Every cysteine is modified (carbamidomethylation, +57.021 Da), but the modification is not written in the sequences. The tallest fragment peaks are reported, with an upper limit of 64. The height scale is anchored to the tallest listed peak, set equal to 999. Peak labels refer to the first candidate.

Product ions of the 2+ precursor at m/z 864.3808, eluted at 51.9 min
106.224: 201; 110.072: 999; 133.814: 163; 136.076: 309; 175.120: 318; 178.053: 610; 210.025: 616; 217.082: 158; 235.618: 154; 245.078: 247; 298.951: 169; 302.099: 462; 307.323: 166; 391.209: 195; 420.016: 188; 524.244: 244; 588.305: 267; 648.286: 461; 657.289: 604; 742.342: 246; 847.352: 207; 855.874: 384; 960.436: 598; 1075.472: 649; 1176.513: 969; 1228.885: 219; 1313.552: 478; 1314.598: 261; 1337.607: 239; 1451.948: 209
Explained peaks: 110.072: imm. H; 1176.513: y(9); 1075.472: y(8); 657.289: y(10)^2; 960.436: y(7); 1313.552: y(10); 302.099: b(3); 648.286: y(10)-H2O^2; 855.874: prec-NH3^2; 175.120: y(1); 245.078: b(2); 742.342: y(5); 217.082: a(2)
Proposed peptides:
- DEGLHTDFACLM(+15.99)FR, moderate, 80%
- DEGLHTDFACLMYR, very weak, 10%
More than one sequence is compatible with the scan.

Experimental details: Protease used: trypsin. Peptides were fragmented with HCD and the spectra were recorded on Q Exactive.